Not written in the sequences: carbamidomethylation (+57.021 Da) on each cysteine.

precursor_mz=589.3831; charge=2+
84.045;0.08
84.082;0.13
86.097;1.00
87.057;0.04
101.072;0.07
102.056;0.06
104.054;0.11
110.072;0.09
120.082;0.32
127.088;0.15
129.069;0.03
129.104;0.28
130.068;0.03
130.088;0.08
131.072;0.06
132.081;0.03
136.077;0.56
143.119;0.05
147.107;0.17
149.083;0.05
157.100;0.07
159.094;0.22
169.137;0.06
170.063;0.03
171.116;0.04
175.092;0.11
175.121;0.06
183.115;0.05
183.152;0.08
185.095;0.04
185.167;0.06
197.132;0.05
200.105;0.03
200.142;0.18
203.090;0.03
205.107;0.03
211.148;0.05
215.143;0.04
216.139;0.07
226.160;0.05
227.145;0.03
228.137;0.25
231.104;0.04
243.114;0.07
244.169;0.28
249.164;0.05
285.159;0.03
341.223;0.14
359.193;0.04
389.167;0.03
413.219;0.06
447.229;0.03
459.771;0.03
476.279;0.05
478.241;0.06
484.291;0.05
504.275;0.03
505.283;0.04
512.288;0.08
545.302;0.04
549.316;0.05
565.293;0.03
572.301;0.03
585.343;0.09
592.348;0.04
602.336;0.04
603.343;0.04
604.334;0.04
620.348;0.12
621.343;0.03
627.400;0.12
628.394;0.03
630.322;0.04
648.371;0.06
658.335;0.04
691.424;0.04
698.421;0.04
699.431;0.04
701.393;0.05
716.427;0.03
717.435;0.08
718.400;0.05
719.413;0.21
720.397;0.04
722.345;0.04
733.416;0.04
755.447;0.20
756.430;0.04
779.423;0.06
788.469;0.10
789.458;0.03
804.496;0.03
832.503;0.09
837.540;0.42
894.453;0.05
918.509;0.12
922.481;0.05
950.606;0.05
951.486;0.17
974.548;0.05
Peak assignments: 244.169 -> y2 +PK | 341.223 -> b3 +VLQ | 837.540 -> b7 | 129.104 -> y1-H2O | 130.088 -> y1-NH3 | 185.167 -> a2 | 84.045 -> immonium Q-NH3 | 84.082 -> immonium K-NH3 | 86.097 -> immonium L/I | 101.072 -> immonium Q
Match: VLQQIRVPPK (moderate, 70%) or something unlisted (very weak, 30%)

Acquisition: The biological material was derived from Homo sapiens. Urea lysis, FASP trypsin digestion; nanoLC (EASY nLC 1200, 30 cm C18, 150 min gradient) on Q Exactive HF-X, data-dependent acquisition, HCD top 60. The sample: strain: HK-2; material: cells. The digest was prepared with trypsin. The data were collected using HCD fragmentation.